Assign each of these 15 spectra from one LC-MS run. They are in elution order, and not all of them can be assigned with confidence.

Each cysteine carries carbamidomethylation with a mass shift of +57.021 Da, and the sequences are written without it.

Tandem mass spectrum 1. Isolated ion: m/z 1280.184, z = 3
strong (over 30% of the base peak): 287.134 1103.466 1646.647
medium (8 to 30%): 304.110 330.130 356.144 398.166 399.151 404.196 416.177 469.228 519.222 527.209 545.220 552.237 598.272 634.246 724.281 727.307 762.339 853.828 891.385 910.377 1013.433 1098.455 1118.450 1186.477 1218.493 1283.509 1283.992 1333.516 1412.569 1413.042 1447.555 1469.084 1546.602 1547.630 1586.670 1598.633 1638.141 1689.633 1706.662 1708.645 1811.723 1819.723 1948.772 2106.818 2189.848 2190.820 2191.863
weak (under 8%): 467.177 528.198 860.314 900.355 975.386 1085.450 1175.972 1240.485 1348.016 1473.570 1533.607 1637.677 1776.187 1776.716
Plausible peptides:
#1 SQAEEPEEIEESENESAEICVNDDPDEKDDCPK isolated at M+2 - 0.75
#2 SQAEEPEEIEESEN[Deamidated]ESAEICVNDDPDEKDDCPK isolated at M+1 - 0.20
Peak labels (top candidate): 287.134 = b_3, 330.130 = int AEE, 356.144 = int EEP, 398.166 = b_4-H2O, 399.151 = b_4-NH3, 404.196 = y_3, 416.177 = b_4, 469.228 = int PEEI, 519.222 = y_4, 527.209 = b_5-H2O, 528.198 = b_5-NH3, 545.220 = b_5, 552.237 = y_9^2, 598.272 = int PEEIE, 634.246 = y_5, 724.281 = y_12^2, 727.307 = int PEEIEE, 762.339 = y_6, 853.828 = y_14^2, 891.385 = y_7, 900.355 = b_8, 910.377 = y_15^2, 1013.433 = b_9, 1085.450 = y_9-H2O, 1103.466 = y_9, 1118.450 = y_19^2, 1218.493 = y_10, 1283.509 = y_22^2, 1333.516 = y_11, 1348.016 = y_23^2, 1412.569 = y_24^2, 1447.555 = y_12, 1469.084 = y_25^2, 1533.607 = y_26^2, 1546.602 = y_13, 1637.677 = y_28-H2O^2, 1638.141 = y_28-NH3^2, 1646.647 = y_28^2, 1689.633 = y_14-NH3, 1706.662 = y_14, 1708.645 = b_30-NH3^2, 1819.723 = y_15, 1948.772 = y_16, 2106.818 = y_18

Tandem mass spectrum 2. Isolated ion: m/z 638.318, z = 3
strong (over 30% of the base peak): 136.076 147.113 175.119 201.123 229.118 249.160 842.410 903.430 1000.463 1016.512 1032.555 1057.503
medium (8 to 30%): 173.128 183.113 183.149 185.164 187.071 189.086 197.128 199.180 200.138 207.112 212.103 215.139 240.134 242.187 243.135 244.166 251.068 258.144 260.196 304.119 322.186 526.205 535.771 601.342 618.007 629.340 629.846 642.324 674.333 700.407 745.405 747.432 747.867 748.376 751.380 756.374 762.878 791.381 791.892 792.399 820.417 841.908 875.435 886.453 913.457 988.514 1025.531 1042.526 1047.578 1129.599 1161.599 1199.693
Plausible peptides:
#1 VETSFDAEGEVTKIEEK isolated at M+2 - 0.99
Share of listed intensity explained: 28%
Peak labels: 147.113 = y_1, 201.123 = a_2, 229.118 = b_2, 258.144 = y_2-H2O, 674.333 = y_12^2, 747.867 = y_13^2, 748.376 = y_13^2 13C, 791.381 = y_14^2, 841.908 = y_15^2, 842.410 = y_15^2 13C, 1032.555 = y_9, 1161.599 = y_10

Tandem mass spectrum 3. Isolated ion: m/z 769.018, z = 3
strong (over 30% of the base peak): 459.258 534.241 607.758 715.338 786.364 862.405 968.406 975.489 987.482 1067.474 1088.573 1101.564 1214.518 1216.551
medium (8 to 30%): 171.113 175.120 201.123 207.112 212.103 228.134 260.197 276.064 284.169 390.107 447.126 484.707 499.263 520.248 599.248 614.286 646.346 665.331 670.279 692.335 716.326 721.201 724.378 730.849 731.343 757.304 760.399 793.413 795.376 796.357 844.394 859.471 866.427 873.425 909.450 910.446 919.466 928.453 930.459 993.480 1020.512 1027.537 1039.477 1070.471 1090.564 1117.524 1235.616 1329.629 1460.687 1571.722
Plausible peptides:
#1 AVCDNGVQMIDNGHFAADEIK isolated at M+1 - 0.98
Share of listed intensity explained: 27%
Peak labels: 171.113 = b_2, 260.197 = y_2, 390.107 = int CDN, 447.126 = int CDNG, 646.346 = y_6, 665.331 = y_12^2, 730.849 = y_13^2, 786.364 = y_14-NH3^2, 793.413 = y_7, 844.394 = y_15^2, 930.459 = y_8, 987.482 = y_9, 1067.474 = y_19^2, 1070.471 = b_10-H2O, 1216.551 = y_11, 1329.629 = y_12, 1460.687 = y_13, 1571.722 = y_14-NH3

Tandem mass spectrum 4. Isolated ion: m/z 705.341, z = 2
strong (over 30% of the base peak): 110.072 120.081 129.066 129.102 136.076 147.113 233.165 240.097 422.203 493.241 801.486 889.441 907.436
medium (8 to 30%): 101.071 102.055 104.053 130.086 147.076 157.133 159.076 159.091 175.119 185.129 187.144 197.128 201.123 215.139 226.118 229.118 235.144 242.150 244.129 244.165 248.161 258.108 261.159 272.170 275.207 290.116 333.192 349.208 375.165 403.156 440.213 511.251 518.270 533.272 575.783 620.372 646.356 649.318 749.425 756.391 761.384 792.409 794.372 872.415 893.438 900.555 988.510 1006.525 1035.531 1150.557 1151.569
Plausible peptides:
#1 EQYVQDLAEWK isolated at M+1 - 0.99
Share of listed intensity explained: 35%
Peak labels: 101.071 = immonium Q, 102.055 = a_1, 129.102 = y_1-H2O, 130.086 = y_1-NH3, 136.076 = immonium Y, 147.113 = y_1, 159.091 = immonium W, 240.097 = b_2-H2O, 258.108 = b_2, 333.192 = y_2, 533.272 = y_4, 646.356 = y_5, 761.384 = y_6, 872.415 = y_7-NH3, 889.441 = y_7, 988.510 = y_8, 1151.569 = y_9

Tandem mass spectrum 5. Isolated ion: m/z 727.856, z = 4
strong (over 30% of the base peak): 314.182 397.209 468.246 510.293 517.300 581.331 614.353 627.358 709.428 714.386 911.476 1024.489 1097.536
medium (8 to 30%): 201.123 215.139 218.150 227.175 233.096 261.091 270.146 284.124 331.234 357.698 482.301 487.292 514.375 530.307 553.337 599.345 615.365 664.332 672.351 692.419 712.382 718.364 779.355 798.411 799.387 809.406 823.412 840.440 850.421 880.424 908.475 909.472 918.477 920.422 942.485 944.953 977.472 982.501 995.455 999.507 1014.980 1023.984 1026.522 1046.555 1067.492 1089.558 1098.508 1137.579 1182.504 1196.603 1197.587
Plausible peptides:
#1 SSILLHEEDIEELHNETGFSPNQIR isolated at M+1 - 0.90
Share of listed intensity explained: 29%
Peak labels: 270.146 = b_3-H2O, 314.182 = y_5^2, 357.698 = y_6^2, 530.307 = y_4, 627.358 = y_5, 714.386 = y_6, 823.412 = b_14^2, 880.424 = b_15^2, 909.472 = b_8, 918.477 = y_8, 944.953 = b_16^2, 995.455 = b_17^2, 1014.980 = b_18-H2O^2, 1023.984 = b_18^2, 1024.489 = b_9, 1097.536 = b_19^2, 1137.579 = b_10

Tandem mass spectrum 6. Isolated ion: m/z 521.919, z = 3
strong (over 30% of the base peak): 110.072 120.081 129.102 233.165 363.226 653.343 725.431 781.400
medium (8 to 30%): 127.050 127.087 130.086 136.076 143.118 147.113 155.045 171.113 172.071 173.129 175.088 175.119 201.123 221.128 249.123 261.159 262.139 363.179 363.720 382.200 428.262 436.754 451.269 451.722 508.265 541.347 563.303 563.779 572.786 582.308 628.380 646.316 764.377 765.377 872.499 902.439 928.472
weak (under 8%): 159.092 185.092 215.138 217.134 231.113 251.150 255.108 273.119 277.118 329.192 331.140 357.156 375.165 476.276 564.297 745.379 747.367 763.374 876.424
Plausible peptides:
#1 GNTFELHW[Oxidation]SITDK - 0.75
#2 none of these - 0.25
Peak labels: 110.072 = immonium H, 120.081 = immonium F, 129.102 = y_1-H2O, 130.086 = y_1-NH3, 147.113 = y_1, 155.045 = b_2-NH3, 159.092 = immonium W, 172.071 = b_2, 255.108 = b_3-H2O, 262.139 = y_2, 273.119 = b_3, 451.722 = y_7^2, 476.276 = y_4, 508.265 = y_8^2, 563.303 = y_5, 563.779 = y_9-H2O^2, 572.786 = y_9^2, 646.316 = y_10^2, 747.367 = y_6-H2O, 765.377 = y_6, 902.439 = y_7

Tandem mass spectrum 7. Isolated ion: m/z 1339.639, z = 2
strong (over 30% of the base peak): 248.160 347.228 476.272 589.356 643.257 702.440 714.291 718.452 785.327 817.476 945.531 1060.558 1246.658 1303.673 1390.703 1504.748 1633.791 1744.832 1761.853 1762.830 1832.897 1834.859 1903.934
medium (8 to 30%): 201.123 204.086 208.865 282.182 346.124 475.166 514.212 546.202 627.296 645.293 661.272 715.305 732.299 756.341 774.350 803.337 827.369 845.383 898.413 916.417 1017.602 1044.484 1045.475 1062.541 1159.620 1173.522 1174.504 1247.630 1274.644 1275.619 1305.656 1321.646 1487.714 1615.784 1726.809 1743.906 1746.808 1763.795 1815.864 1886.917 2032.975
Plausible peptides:
#1 ISVTDEEAAQENSGSVDQDILEVTK isolated at M+1 - 0.99
Share of listed intensity explained: 68%
Peak labels: 201.123 = b_2, 248.160 = y_2, 282.182 = b_3-H2O, 346.124 = int TDE, 347.228 = y_3, 475.166 = int TDEE, 476.272 = y_4, 589.356 = y_5, 627.296 = b_6-H2O, 702.440 = y_6, 756.341 = b_7-H2O, 774.350 = b_7, 817.476 = y_7, 827.369 = b_8-H2O, 845.383 = b_8, 898.413 = b_9-H2O, 916.417 = b_9, 945.531 = y_8, 1044.484 = b_10, 1060.558 = y_9, 1159.620 = y_10, 1173.522 = b_11, 1246.658 = y_11, 1303.673 = y_12, 1390.703 = y_13, 1487.714 = y_14-NH3, 1504.748 = y_14, 1615.784 = y_15-H2O, 1633.791 = y_15, 1744.832 = y_16-NH3, 1761.853 = y_16, 1815.864 = y_17-NH3, 1832.897 = y_17, 1886.917 = y_18-NH3, 1903.934 = y_18, 2032.975 = y_19

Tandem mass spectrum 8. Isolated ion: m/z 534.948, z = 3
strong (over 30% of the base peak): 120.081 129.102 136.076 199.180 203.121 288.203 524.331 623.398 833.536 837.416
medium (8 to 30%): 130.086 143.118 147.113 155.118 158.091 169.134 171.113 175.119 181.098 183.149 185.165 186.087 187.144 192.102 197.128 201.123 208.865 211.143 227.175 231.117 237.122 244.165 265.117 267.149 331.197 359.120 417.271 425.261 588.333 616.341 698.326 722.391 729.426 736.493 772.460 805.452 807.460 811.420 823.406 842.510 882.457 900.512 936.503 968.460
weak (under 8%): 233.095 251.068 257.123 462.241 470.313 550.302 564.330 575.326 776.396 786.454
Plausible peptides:
#1 YTQDDFPIVVHLR - 0.75
#2 none of these - 0.25
Peak labels: 120.081 = immonium F, 136.076 = immonium Y, 158.091 = y_1-NH3, 175.119 = y_1, 237.122 = a_2, 265.117 = b_2, 288.203 = y_2, 359.120 = int QDD, 417.271 = y_7^2, 425.261 = y_3, 524.331 = y_4, 623.398 = y_5, 833.536 = y_7

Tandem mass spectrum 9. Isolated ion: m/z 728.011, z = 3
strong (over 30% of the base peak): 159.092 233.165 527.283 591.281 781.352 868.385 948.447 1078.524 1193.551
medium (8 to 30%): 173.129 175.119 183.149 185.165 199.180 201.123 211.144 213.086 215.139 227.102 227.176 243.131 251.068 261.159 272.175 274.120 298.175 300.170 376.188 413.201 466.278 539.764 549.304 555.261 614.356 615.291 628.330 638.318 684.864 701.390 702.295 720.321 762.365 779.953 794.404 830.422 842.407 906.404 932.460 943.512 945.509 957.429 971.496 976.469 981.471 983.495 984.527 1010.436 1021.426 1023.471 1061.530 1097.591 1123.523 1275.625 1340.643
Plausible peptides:
#1 LWFKDEELVDWEPEM[Oxidation]AK isolated at M+1 - 0.90
Share of listed intensity explained: 30%
Peak labels: 159.092 = immonium W, 201.123 = y_2-NH3, 272.175 = a_2, 300.170 = b_2, 527.283 = y_5-CH4SO, 591.281 = y_5, 638.318 = b_10^2, 720.321 = y_6, 842.407 = y_7-CH4SO, 906.404 = y_7, 948.447 = b_7, 957.429 = y_8-CH4SO, 1021.426 = y_8, 1061.530 = b_8, 1275.625 = b_10

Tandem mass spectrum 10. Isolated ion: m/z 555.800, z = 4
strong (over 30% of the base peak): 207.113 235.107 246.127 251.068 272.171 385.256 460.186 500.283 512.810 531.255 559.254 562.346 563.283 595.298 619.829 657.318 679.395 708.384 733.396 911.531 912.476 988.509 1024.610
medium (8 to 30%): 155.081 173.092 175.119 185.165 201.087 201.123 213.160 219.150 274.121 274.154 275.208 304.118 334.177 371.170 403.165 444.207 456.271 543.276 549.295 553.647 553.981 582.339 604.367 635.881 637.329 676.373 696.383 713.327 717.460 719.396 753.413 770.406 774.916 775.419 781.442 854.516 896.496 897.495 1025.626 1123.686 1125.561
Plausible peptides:
#1 CIEGVPGFSFVIGHIESLKK isolated at M+3 - 0.99
Share of listed intensity explained: 34%
Peak labels: 246.127 = a_2, 274.121 = b_2, 275.208 = y_2, 334.177 = int SFV, 403.165 = b_3, 456.271 = y_8^2, 460.186 = b_4, 512.810 = y_9^2, 553.647 = y_15^3, 553.981 = y_15^3 13C, 559.254 = b_5, 562.346 = y_10^2, 604.367 = y_5, 635.881 = y_11^2, 679.395 = y_12^2, 713.327 = b_7, 781.442 = y_14^2, 854.516 = y_7, 911.531 = y_8, 1024.610 = y_9, 1123.686 = y_10

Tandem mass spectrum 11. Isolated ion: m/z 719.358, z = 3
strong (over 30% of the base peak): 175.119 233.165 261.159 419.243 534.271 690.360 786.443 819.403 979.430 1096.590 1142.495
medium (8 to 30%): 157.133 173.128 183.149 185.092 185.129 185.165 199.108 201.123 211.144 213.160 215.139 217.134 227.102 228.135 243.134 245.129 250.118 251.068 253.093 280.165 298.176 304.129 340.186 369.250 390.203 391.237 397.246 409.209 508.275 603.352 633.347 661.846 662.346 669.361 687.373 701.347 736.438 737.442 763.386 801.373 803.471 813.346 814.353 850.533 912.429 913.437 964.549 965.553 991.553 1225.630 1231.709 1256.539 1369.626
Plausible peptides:
#1 FLEPSLVLNYCEGVDMLR isolated at M+1 - 0.99
Share of listed intensity explained: 62%
Peak labels: 173.128 = int SL-CO, 175.119 = y_1, 185.092 = int PS, 185.165 = int LV-CO, 199.108 = int EP-CO, 201.123 = int SL, 213.160 = int LV, 215.139 = int LE-CO, 227.102 = int EP, 228.135 = int LN, 233.165 = a_2, 243.134 = int LE, 261.159 = b_2, 280.165 = int PSL-H2O, 298.176 = int PSL, 340.186 = int LEP, 390.203 = b_3, 397.246 = int PSLV, 419.243 = y_3, 534.271 = y_4, 669.361 = b_6-H2O, 687.373 = b_6, 690.360 = y_6, 786.443 = b_7, 819.403 = y_7, 979.430 = y_8, 1142.495 = y_9, 1256.539 = y_10, 1369.626 = y_11

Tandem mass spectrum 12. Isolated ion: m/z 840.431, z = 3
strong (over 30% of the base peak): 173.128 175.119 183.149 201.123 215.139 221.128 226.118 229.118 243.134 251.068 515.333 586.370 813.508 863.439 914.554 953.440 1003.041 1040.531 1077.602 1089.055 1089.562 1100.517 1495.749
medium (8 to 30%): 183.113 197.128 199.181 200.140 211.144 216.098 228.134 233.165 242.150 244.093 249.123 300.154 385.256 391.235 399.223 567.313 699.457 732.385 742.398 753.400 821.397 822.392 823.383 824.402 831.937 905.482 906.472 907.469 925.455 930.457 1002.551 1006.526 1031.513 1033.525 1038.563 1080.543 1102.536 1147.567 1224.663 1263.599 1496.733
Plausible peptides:
#1 ELVPPPVSMTNEFYTNIALQVR isolated at M+1 - 0.65
#2 ELVPPPVSMTN[Deamidated]EFYTNIALQVR - 0.25
Peak labels (top candidate): 175.119 = y_1, 215.139 = a_2, 243.134 = b_2, 391.235 = int VPPP, 515.333 = y_4, 586.370 = y_5, 699.457 = y_6, 813.508 = y_7, 914.554 = y_8, 1031.513 = y_18-H2O^2, 1033.525 = b_10-H2O, 1040.531 = y_18^2, 1077.602 = y_9, 1080.543 = y_19-NH3^2, 1089.055 = y_19^2, 1089.562 = y_19^2 13C, 1147.567 = b_11-H2O, 1224.663 = y_10

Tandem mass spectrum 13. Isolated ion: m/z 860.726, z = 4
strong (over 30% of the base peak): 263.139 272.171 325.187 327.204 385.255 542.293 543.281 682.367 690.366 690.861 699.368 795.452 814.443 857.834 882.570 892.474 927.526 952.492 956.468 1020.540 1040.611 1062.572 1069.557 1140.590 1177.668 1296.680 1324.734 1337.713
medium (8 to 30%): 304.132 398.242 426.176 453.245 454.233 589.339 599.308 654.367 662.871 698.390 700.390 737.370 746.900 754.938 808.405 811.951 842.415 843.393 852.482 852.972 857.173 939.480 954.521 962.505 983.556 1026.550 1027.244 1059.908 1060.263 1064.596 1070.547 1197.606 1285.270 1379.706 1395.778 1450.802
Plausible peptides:
#1 VYVESYEPDESKHLLDAQIVLKPLLDIALK isolated at M+1 - 0.55
#2 none of these - 0.45
Peak labels: 263.139 = b_2, 857.173 = y_23^3, 882.570 = y_8, 954.521 = y_25^3, 983.556 = y_26^3, 1026.550 = y_27^3, 1285.270 = y_23^2

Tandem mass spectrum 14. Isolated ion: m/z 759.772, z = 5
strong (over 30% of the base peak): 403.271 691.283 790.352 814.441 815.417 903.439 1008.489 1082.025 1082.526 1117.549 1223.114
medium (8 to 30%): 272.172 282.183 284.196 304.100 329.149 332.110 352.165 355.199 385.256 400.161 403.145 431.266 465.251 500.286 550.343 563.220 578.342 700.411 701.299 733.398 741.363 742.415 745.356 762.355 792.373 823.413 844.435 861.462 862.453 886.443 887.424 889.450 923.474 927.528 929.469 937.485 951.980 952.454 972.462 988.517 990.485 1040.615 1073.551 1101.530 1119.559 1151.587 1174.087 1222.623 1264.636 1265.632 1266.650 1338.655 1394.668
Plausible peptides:
#1 DFHYQVLSQGSSPLAFLEEHIENYVECVKEPK isolated at M+2 - 0.98
Share of listed intensity explained: 53%
Peak labels: 282.183 = int PLA, 329.149 = int GSSP, 355.199 = y_3-H2O, 400.161 = b_3, 563.220 = b_4, 691.283 = b_5, 745.356 = y_18^3, 762.355 = a_6, 790.352 = b_6, 815.417 = y_20^3, 844.435 = y_21^3, 887.424 = y_14^2, 889.450 = y_7, 903.439 = b_7, 972.462 = b_8-H2O, 988.517 = y_8, 990.485 = b_8, 1008.489 = y_16^2, 1082.025 = y_17^2, 1082.526 = y_17^2 13C, 1117.549 = y_18^2, 1151.587 = y_9, 1174.087 = y_19^2, 1222.623 = y_20^2, 1223.114 = y_20^2 13C, 1265.632 = y_10, 1394.668 = y_11

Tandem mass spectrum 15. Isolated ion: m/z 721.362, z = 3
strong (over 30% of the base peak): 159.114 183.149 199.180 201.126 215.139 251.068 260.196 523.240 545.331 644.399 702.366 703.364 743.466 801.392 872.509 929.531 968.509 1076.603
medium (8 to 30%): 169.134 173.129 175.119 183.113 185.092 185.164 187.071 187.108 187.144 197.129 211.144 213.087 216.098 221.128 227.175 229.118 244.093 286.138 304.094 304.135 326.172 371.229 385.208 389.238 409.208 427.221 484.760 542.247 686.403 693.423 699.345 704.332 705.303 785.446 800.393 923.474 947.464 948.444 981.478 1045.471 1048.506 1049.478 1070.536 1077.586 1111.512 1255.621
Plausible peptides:
#1 ETLTDYFNTFGEVVGVEIK isolated at M+1 - 0.90
Share of listed intensity explained: 33%
Peak labels: 213.087 = b_2-H2O, 260.196 = y_2, 286.138 = int GEV, 326.172 = b_3-H2O, 371.229 = y_3-H2O, 385.208 = int GEVV, 389.238 = y_3, 427.221 = b_4-H2O, 542.247 = b_5-H2O, 545.331 = y_5, 644.399 = y_6, 705.303 = b_6-H2O, 743.466 = y_7, 872.509 = y_8, 929.531 = y_9, 1076.603 = y_10

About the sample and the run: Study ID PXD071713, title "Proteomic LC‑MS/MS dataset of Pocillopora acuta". Species: Pocillopora acuta. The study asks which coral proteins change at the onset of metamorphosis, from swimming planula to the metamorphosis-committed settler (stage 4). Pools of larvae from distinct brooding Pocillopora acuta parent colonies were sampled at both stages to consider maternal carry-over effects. Proteins were proteolysed with trypsin. Fragmentation was carried out by HCD, with Q Exactive HF as the instrument.